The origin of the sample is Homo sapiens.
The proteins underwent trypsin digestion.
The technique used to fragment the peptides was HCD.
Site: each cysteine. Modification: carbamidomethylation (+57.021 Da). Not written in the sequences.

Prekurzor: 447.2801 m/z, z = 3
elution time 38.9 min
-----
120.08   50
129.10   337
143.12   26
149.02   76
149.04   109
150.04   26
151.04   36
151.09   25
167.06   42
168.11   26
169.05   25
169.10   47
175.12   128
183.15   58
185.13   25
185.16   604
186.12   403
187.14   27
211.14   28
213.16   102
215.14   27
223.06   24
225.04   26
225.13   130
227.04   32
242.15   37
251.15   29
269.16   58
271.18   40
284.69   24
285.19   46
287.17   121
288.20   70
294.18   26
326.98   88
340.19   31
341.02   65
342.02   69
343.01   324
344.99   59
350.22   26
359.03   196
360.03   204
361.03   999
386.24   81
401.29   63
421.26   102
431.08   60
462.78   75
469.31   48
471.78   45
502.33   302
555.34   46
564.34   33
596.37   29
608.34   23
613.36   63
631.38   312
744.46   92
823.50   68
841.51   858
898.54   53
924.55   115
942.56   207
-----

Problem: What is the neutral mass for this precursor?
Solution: From (m/z − 1.00728) × 3 we get 1338.818 Da.

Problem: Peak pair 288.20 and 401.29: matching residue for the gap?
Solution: The spacing of 113.09 matches leucine or isoleucine (L/I), whose residue mass is 113.08.

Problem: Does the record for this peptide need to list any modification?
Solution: None.

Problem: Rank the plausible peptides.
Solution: LVGKTPIETLIR, 99%

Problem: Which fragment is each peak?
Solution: 175.12 y1, 183.15 int PI-CO, 185.16 a2, 186.12 int GK, 187.14 int TL-CO, 211.14 int PI, 213.16 b2, 215.14 int TL, 269.16 int GKT-H2O, 271.18 y2-NH3, 285.19 int VGK, 287.17 int GKT, 288.20 y2, 340.19 int PIE, 386.24 int VGKT, 401.29 y3, 421.26 y7++, 462.78 y8-H2O++, 471.78 y8++, 502.33 y4, 555.34 y10-H2O++, 564.34 y10++, 596.37 b6, 613.36 y5-H2O, 631.38 y5, 744.46 y6, 823.50 y7-H2O, 841.51 y7, 924.55 y8-H2O, 942.56 y8

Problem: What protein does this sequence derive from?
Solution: COUP transcription factor 2 (NR2F2, P24468), residues 386 to 397; the same sequence is also encoded elsewhere (other genes: 2).

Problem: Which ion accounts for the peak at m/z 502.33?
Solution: You are looking at y4 at m/z 502.33, which corresponds to the last 4 residues (TLIR), charge 1+.